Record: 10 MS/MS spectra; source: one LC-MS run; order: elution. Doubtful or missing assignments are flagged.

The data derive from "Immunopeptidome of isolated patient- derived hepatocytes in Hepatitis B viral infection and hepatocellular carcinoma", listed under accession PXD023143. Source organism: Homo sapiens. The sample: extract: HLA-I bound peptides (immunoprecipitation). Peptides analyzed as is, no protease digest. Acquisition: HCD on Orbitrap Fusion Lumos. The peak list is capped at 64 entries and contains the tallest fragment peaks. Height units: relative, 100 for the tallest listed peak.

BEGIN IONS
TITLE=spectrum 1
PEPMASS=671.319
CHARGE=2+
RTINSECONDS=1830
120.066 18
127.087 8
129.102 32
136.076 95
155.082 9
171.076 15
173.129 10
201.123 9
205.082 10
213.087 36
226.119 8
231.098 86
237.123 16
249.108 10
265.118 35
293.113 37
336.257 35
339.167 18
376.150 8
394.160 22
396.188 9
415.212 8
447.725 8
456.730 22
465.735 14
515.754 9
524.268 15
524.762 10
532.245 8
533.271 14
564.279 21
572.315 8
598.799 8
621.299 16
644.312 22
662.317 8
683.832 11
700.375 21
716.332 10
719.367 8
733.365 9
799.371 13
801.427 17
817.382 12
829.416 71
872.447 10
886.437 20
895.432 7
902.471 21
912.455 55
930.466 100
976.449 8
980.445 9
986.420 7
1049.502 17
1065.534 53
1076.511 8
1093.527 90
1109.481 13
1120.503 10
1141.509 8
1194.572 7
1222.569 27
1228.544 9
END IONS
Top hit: LSTRNQETYET 0.99
Elemental formula: C55H88N16O23 | Monoisotopic mass: 1340.6208 Da | Neutral mass: 1340.623 Da
Interpreted peaks: 120.07 -> y_1, 249.11 -> y_2, 1141.51 -> y_9, 1228.54 -> y_10, 201.12 -> b_2, 572.32 -> b_5, 700.38 -> b_6, 829.42 -> b_7, 415.21 -> b_7++, 930.47 -> b_8, 465.74 -> b_8++, 1093.53 -> b_9, 1222.57 -> b_10, 231.10 -> y_2-H2O, 394.16 -> y_3-H2O, 912.46 -> b_8-H2O, 456.73 -> b_8-H2O++, 173.13 -> a_2, 801.43 -> a_7, 902.47 -> a_8, 1065.53 -> a_9, 1194.57 -> a_10, 662.32 -> prec-H2O++, 237.12 -> int TY-CO, 265.12 -> int TY, 293.11 -> int YE, 136.08 -> imm(Y)

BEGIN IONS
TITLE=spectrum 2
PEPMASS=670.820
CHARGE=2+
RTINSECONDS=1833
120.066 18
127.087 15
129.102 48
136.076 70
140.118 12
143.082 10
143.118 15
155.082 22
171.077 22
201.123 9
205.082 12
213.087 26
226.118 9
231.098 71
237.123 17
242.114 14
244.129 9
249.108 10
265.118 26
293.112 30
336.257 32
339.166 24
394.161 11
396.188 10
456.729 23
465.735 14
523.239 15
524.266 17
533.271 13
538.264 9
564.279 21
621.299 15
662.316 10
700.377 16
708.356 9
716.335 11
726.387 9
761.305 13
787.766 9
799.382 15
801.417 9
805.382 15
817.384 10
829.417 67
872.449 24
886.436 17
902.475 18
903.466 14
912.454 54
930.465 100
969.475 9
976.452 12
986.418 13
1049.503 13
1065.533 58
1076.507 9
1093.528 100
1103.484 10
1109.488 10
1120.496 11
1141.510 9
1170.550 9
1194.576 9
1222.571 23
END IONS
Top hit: no peptide assigned
Neutral mass: 1339.625 Da

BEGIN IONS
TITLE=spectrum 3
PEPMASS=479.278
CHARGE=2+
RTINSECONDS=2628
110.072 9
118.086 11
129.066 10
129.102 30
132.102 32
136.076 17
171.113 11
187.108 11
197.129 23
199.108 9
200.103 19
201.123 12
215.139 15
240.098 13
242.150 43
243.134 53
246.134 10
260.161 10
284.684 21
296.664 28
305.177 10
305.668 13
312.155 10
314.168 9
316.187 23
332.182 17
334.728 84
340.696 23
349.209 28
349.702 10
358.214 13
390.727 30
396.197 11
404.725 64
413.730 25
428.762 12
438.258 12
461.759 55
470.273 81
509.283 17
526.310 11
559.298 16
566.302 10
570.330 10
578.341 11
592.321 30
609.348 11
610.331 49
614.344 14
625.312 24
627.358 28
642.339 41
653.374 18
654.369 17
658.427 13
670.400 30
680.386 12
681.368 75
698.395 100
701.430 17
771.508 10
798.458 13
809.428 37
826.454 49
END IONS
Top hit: QQRLTAQL 0.90
Elemental formula: C40H72N14O13 | Monoisotopic mass: 956.5403 Da | Neutral mass: 956.541 Da
Interpreted peaks: 132.10 -> y_1, 260.16 -> y_2, 701.43 -> y_6, 526.31 -> b_4, 627.36 -> b_5, 698.40 -> b_6, 349.70 -> b_6++, 826.45 -> b_7, 413.73 -> b_7++, 242.15 -> y_2-H2O, 243.13 -> y_2-NH3, 314.17 -> y_3-NH3, 240.10 -> b_2-NH3, 396.20 -> b_3-NH3, 509.28 -> b_4-NH3, 609.35 -> b_5-H2O, 610.33 -> b_5-NH3, 305.18 -> b_5-H2O++, 305.67 -> b_5-NH3++, 680.39 -> b_6-H2O, 681.37 -> b_6-NH3, 340.70 -> b_6-H2O++, 809.43 -> b_7-NH3, 404.73 -> b_7-H2O++, 670.40 -> a_6, 798.46 -> a_7, 470.27 -> prec-H2O++, 197.13 -> int LT-H2O, 200.10 -> int AQ, 215.14 -> int LT

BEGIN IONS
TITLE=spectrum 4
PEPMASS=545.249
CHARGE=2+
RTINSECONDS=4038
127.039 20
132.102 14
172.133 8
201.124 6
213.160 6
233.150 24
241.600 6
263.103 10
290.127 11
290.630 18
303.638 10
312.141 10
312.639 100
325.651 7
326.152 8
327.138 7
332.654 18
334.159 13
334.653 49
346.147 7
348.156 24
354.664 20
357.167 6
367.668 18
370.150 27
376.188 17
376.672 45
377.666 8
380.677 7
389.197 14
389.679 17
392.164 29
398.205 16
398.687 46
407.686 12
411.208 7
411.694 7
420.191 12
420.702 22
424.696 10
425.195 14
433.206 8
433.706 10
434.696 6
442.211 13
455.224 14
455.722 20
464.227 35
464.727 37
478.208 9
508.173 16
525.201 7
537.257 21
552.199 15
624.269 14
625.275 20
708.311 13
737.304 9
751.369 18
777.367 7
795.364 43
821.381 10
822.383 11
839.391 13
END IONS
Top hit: unassigned
Neutral mass: 1088.483 Da

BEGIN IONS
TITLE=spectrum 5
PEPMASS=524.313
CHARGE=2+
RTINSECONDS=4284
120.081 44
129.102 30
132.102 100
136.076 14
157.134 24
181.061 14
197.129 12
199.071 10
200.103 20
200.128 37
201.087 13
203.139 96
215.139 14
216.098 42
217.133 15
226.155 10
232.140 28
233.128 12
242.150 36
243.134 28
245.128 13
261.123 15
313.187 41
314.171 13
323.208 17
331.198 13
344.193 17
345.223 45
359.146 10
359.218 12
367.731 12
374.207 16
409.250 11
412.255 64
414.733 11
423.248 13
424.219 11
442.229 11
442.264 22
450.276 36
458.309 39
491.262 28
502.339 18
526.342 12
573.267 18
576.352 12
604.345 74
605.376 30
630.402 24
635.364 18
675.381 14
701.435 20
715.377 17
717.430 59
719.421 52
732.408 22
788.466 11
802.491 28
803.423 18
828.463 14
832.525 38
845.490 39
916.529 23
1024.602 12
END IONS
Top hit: SQKFILQAI 0.98
Elemental formula: C49H82N12O13 | Monoisotopic mass: 1046.6124 Da | Neutral mass: 1046.611 Da
Interpreted peaks: 132.10 -> y_1, 203.14 -> y_2, 331.20 -> y_3, 832.53 -> y_7, 216.10 -> b_2, 344.19 -> b_3, 491.26 -> b_4, 604.35 -> b_5, 717.43 -> b_6, 359.22 -> b_6++, 845.49 -> b_7, 423.25 -> b_7++, 916.53 -> b_8, 313.19 -> y_3-H2O, 314.17 -> y_3-NH3, 199.07 -> b_2-NH3, 828.46 -> b_7-NH3, 414.73 -> b_7-NH3++, 576.35 -> a_5, 502.34 -> int KFIL, 120.08 -> imm(F)

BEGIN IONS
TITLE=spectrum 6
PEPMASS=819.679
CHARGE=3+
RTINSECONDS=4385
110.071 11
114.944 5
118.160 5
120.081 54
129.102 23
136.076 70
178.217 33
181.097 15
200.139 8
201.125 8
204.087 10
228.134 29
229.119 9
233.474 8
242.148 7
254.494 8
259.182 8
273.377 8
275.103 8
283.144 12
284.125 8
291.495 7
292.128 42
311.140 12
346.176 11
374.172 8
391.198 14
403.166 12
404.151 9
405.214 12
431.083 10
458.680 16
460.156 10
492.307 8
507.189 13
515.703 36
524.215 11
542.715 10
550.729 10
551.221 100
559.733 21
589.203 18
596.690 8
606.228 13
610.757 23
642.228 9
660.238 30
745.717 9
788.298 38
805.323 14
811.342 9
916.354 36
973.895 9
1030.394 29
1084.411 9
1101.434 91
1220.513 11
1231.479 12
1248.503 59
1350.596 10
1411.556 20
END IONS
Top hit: no confident match
Neutral mass: 2456.015 Da

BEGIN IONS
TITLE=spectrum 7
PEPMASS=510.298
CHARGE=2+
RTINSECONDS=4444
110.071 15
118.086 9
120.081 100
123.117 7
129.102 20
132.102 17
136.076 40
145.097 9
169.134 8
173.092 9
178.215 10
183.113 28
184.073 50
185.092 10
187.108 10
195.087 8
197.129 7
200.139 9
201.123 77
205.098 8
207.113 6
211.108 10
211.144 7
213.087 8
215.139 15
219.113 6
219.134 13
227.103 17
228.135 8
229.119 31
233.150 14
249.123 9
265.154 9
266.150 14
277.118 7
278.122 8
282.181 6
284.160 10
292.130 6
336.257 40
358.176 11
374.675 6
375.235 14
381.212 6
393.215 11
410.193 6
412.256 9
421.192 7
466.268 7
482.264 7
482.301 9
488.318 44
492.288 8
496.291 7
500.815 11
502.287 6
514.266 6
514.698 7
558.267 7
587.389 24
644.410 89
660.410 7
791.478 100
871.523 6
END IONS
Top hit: EVFGVIRSL 0.99
Elemental formula: C47H78N12O13 | Monoisotopic mass: 1018.5811 Da | Neutral mass: 1018.581 Da
Interpreted peaks: 132.10 -> y_1, 219.13 -> y_2, 375.24 -> y_3, 488.32 -> y_4, 587.39 -> y_5, 644.41 -> y_6, 791.48 -> y_7, 229.12 -> b_2, 211.11 -> b_2-H2O, 358.18 -> b_3-H2O, 514.27 -> b_5-H2O, 201.12 -> a_2, 205.10 -> int FG, 120.08 -> imm(F)

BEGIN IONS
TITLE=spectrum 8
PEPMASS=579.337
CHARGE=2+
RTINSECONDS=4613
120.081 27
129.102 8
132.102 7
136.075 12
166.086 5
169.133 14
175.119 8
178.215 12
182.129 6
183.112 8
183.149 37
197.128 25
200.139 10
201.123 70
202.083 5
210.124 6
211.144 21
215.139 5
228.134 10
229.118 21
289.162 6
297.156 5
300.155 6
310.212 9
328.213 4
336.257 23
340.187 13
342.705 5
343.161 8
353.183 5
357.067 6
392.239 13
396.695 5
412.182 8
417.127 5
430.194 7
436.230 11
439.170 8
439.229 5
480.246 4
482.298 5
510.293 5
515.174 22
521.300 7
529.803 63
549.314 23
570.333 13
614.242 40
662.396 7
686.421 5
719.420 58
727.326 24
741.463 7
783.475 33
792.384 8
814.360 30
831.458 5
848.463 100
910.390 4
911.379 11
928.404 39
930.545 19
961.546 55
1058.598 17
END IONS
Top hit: VPIEGIIFGGR 0.95
Elemental formula: C54H88N14O14 | Monoisotopic mass: 1156.6604 Da | Neutral mass: 1156.659 Da
Interpreted peaks: 175.12 -> y_1, 289.16 -> y_3, 436.23 -> y_4, 549.31 -> y_5, 662.40 -> y_6, 719.42 -> y_7, 848.46 -> y_8, 961.55 -> y_9, 1058.60 -> y_10, 529.80 -> y_10++, 197.13 -> b_2, 310.21 -> b_3, 169.13 -> a_2, 570.33 -> prec-H2O++, 183.15 -> int PI-CO, 211.14 -> int PI, 300.16 -> int IEG, 340.19 -> int PIE, 510.29 -> int PIEGI, 120.08 -> imm(F)

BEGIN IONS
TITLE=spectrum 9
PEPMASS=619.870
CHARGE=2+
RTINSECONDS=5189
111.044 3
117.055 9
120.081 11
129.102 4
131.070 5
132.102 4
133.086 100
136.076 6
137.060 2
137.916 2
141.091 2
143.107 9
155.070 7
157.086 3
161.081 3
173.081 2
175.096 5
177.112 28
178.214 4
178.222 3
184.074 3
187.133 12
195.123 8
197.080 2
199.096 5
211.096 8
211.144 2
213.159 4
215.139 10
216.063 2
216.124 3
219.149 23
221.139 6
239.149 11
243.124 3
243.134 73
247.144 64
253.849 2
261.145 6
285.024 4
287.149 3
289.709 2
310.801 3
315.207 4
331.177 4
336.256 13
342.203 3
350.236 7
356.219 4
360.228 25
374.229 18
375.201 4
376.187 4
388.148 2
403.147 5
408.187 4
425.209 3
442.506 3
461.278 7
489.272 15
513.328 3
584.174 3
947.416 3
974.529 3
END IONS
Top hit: no peptide assigned
Neutral mass: 1237.725 Da

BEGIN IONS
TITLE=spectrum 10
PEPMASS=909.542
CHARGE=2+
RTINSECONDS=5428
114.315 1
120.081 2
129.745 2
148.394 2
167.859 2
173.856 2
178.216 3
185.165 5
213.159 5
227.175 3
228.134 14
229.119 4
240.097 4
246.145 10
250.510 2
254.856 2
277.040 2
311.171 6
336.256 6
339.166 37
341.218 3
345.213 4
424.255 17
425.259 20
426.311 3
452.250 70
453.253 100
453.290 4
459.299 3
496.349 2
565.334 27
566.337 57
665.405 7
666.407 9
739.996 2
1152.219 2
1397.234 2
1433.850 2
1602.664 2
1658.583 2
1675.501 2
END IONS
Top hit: no reliable match
Neutral mass: 1817.069 Da